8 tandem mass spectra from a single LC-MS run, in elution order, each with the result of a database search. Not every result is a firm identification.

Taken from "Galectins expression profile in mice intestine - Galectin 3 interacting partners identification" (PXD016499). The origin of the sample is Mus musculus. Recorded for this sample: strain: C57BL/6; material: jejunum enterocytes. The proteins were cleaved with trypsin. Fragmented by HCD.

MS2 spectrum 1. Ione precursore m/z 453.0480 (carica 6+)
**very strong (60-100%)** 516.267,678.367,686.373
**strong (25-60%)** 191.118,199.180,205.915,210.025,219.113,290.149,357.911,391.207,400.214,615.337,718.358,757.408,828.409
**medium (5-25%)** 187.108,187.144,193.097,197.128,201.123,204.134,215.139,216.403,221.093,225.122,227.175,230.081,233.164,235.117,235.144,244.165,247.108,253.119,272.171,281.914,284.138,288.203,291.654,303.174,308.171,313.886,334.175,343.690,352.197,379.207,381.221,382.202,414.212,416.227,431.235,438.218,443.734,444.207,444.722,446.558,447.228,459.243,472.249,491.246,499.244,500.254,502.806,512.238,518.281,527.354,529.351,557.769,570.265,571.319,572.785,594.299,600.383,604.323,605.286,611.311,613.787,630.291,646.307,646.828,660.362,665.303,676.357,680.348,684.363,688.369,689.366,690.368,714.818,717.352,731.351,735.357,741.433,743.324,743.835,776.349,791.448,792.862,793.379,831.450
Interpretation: VYM[Oxidation]GHGGKPWVSD[Carbamidomethyl]FNHPHYQAGR - less likely; or VYMGHGGKPW[Oxidation]VSD[Carbamidomethyl]FNHPHYQAGR - less likely; or [Carbamidomethyl]-VYM[Oxidation]GHGGKPWVSDFNHPHYQAGR - less likely
Too few site-determining ions to place the modification firmly.
Precursor neutral mass: 2712.244 Da
Assignments (best match): {"a2": 235.14, "y3": 303.17, "y4-NH3": 414.21, "y4": 431.24, "y5": 594.30, "y10-NH3²⁺": 605.29, "y10²⁺": 613.79, "y6": 731.35, "y12²⁺": 743.32, "y13²⁺": 792.86, "y7": 828.41}

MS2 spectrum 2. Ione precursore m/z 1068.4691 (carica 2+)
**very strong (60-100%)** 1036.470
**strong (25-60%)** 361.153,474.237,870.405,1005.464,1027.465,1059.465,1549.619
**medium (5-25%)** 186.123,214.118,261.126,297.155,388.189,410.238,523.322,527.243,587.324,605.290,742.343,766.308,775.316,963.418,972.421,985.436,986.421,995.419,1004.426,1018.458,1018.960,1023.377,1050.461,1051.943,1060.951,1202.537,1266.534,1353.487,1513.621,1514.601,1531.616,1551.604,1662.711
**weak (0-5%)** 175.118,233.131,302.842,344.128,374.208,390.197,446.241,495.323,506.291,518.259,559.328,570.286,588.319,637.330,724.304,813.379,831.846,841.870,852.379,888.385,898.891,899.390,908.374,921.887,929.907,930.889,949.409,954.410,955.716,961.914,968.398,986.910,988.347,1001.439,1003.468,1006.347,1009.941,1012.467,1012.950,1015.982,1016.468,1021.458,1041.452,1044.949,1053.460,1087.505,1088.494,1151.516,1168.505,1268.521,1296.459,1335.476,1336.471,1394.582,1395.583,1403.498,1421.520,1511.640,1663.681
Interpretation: NVM[Oxidation]LLPVGSADDGAHSQNEK, carrying a calcium ion in place of two protons (+37.947 Da) at an undetermined site - highly likely
Precursor neutral mass: 2134.924 Da
Assignments: {"a2": 186.12, "b2": 214.12, "internal-M[Oxidation]L-CO": 233.13, "internal-M[Oxidation]L": 261.13, "b3-CH4SO": 297.16, "b3-NH3": 344.13, "b3": 361.15, "internal-M[Oxidation]LL": 374.21, "y3": 390.20, "b4-CH4SO": 410.24, "a4": 446.24, "b4": 474.24, "y4": 518.26, "b5-CH4SO": 523.32, "a5": 559.33, "b5-NH3": 570.29, "b5": 587.32, "y5": 605.29, "y6": 742.34, "y15-H2O²⁺": 766.31, "y15²⁺": 775.32, "y7": 813.38, "y16²⁺": 831.85, "y8": 870.41, "y17²⁺": 888.39, "b18-H2O²⁺": 921.89, "b18²⁺": 930.89, "y18²⁺": 961.91, "y9-NH3": 968.40, "y9": 985.44, "b19-H2O²⁺": 986.42, "b19-NH3²⁺": 986.91, "b19²⁺": 995.42, "prec-CH4SO²⁺": 1036.47, "prec-H2O²⁺": 1059.47, "b11-CH4SO": 1087.51, "b11": 1151.52, "b12-CH4SO": 1202.54, "b12": 1266.53, "y12": 1296.46, "y13-H2O": 1335.48, "y13-NH3": 1336.47, "y13": 1353.49, "b14": 1394.58, "b14 13C": 1395.58, "b15-H2O": 1513.62, "b15-NH3": 1514.60, "y15-H2O": 1531.62, "y15": 1549.62, "y16": 1662.71}

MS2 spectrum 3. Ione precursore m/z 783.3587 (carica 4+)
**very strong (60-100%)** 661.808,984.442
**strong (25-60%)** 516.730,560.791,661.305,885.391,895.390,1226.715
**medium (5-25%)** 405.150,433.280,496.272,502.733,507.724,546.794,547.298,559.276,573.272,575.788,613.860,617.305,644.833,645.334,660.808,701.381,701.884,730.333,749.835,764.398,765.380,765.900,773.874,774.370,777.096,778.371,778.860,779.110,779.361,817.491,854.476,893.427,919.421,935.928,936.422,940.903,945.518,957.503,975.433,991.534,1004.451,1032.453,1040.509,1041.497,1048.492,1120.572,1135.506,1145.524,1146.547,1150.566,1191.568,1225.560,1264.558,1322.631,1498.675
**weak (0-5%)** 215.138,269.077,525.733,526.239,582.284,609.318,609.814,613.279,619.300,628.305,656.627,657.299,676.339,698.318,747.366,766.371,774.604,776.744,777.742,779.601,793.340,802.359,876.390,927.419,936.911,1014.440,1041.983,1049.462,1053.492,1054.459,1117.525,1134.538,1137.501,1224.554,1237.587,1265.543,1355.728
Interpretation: unidentified
Precursor neutral mass: 3129.406 Da

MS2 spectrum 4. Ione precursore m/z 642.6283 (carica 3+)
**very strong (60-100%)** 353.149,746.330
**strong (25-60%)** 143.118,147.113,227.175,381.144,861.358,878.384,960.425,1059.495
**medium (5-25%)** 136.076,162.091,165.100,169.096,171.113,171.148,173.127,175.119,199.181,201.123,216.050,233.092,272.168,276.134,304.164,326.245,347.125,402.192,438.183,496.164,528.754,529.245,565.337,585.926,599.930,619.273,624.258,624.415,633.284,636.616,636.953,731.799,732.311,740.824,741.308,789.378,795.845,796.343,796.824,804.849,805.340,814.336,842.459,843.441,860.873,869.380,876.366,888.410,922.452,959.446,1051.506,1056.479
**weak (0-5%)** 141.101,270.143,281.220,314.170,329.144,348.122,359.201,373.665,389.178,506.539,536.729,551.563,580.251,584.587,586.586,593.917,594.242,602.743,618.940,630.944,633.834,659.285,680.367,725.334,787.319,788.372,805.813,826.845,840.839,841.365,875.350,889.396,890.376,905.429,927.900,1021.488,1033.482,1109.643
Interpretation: AVFQYIDENQDRYVK, carrying a calcium ion in place of two protons (+37.947 Da) at an undetermined site - highly likely
Precursor neutral mass: 1924.863 Da
Assignments: {"imm Y": 136.08, "a2": 143.12, "y1": 147.11, "b2": 171.11, "y4": 565.34, "y9-NH3²⁺": 594.24, "y9²⁺": 602.74, "y14³⁺": 618.94, "y14³⁺ 13C": 619.27, "prec-H2O³⁺": 636.62, "prec-NH3³⁺": 636.95, "y10²⁺": 659.29, "y5": 680.37, "y11-H2O²⁺": 731.80, "y11-NH3²⁺": 732.31, "y11²⁺": 740.82, "y12-H2O²⁺": 795.85, "y12-NH3²⁺": 796.34, "y12²⁺": 804.85, "b13²⁺": 840.84, "y13-H2O²⁺": 869.38, "b7": 875.35, "y13²⁺": 878.38, "b14²⁺": 890.38, "y7-NH3": 905.43, "y7": 922.45, "y14²⁺": 927.90, "y8-H2O": 1033.48, "y8": 1051.51}

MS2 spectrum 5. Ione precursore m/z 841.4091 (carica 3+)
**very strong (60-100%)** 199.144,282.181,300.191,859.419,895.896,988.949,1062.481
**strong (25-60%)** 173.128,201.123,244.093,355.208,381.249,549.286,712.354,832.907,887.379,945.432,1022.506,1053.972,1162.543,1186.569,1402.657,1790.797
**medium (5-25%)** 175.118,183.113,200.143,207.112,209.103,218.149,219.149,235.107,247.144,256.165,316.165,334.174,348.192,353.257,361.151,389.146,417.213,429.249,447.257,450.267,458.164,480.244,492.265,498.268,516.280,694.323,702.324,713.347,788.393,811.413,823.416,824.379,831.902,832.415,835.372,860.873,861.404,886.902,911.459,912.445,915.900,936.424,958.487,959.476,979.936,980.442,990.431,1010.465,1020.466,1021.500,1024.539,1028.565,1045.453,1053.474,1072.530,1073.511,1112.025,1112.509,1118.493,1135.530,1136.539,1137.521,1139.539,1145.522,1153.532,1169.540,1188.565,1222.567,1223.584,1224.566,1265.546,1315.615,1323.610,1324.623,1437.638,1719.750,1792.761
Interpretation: VVTVFSVAD[Dehydrated]GYSENNVFYGHHAK - highly likely
Elemental formula: C116H164N30O34
Error: +1.1 ppm
Bond coverage: 19 of 22
Precursor neutral mass: 2521.205 Da
Order not shown by the fragments: D9-Y11
Assignments: {"b2": 199.14, "y2-NH3": 201.12, "internal-FS-CO": 207.11, "internal-HA": 209.10, "y2": 218.15, "internal-VF-CO": 219.15, "internal-FS": 235.11, "internal-EN": 244.09, "internal-VF": 247.14, "b3-H2O": 282.18, "b3": 300.19, "internal-VFS-H2O": 316.17, "internal-VFS": 334.17, "internal-TVF": 348.19, "y3": 355.21, "b4-H2O": 381.25, "internal-AD[Dehydrated]GY": 389.15, "internal-VTVF": 447.26, "y4": 492.27, "y5": 549.29, "y6": 712.35, "y7": 859.42, "y16-H2O²⁺": 886.90, "y16-NH3²⁺": 887.38, "y16²⁺": 895.90, "y17-H2O²⁺": 936.42, "y17²⁺": 945.43, "y8": 958.49, "y18-H2O²⁺": 979.94, "y18-NH3²⁺": 980.44, "y18²⁺": 988.95, "y19-H2O²⁺": 1053.47, "y19-NH3²⁺": 1053.97, "y19²⁺": 1062.48, "y9": 1072.53, "y20²⁺": 1112.03, "y21-H2O²⁺": 1153.53, "y21²⁺": 1162.54, "y10-NH3": 1169.54, "y10": 1186.57, "b22²⁺": 1188.57, "y11": 1315.62, "y12": 1402.66, "y15": 1719.75, "y16": 1790.80}

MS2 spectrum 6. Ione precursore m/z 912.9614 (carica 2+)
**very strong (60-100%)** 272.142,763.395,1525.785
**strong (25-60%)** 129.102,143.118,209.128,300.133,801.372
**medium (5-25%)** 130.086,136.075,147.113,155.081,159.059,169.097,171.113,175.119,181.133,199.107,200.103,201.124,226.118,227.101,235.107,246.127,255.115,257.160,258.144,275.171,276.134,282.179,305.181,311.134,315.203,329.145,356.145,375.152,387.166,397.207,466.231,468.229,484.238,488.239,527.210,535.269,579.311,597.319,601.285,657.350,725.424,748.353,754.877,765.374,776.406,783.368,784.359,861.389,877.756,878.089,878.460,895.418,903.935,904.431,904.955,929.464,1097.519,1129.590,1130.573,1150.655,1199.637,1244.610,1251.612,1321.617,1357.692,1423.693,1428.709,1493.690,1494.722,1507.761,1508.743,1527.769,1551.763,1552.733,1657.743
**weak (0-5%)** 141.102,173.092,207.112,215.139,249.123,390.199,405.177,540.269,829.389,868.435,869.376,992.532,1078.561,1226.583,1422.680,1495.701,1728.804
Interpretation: [Delta:H(2)C(2)]-C[Carbamidomethyl]IPALDSLKPANEDQK - highly likely
Error: -0.3 ppm
Bond coverage: 10 of 15
Precursor neutral mass: 1823.908 Da
Order not shown by the fragments: C1-I2, P3-A4, P10-E13
Assignments: {"y1-H2O": 129.10, "y1-NH3": 130.09, "internal-PA-CO": 141.10, "y1": 147.11, "a1": 159.06, "internal-PA": 169.10, "internal-SL": 201.12, "y2-H2O": 257.16, "y2-NH3": 258.14, "a2": 272.14, "y2": 275.17, "internal-IPA": 282.18, "b2": 300.13, "y3": 390.20, "internal-PALD": 397.21, "b4": 468.23, "internal-PALDS": 484.24, "internal-PANED": 527.21, "internal-PALDSL": 597.32, "y14-NH3²⁺": 754.88, "y14²⁺": 763.40, "b7": 783.37, "y7": 801.37, "y8": 929.46, "y10": 1129.59, "y11": 1244.61, "y12": 1357.69, "y14-H2O": 1507.76, "y14-NH3": 1508.74, "y14": 1525.79}

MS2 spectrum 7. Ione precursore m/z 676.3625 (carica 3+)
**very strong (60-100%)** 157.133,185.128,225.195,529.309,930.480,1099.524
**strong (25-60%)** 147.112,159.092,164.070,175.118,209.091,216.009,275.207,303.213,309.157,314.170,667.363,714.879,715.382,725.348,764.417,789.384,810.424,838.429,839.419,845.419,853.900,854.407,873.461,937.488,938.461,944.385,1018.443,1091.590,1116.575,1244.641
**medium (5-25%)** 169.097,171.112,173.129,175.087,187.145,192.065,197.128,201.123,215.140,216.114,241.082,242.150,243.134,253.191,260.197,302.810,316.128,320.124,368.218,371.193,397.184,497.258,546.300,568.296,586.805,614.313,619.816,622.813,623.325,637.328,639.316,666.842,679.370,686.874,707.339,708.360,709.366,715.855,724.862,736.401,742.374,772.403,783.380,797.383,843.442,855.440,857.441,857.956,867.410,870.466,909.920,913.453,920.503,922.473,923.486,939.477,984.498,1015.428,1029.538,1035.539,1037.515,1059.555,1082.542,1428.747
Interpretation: unassigned
Precursor neutral mass: 2026.066 Da

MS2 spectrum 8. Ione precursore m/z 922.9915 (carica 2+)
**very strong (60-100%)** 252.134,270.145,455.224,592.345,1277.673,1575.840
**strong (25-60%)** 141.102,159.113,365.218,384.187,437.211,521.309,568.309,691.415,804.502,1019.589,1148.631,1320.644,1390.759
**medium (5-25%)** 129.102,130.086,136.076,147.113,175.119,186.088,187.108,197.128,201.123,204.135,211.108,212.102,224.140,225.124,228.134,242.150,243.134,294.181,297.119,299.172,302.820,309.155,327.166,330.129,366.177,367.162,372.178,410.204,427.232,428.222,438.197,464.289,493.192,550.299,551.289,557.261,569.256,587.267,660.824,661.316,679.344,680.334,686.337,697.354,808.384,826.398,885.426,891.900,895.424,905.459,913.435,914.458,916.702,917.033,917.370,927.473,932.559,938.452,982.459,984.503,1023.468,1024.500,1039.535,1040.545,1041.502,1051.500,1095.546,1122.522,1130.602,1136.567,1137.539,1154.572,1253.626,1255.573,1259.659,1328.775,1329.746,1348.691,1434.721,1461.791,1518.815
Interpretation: unknown
Precursor neutral mass: 1843.968 Da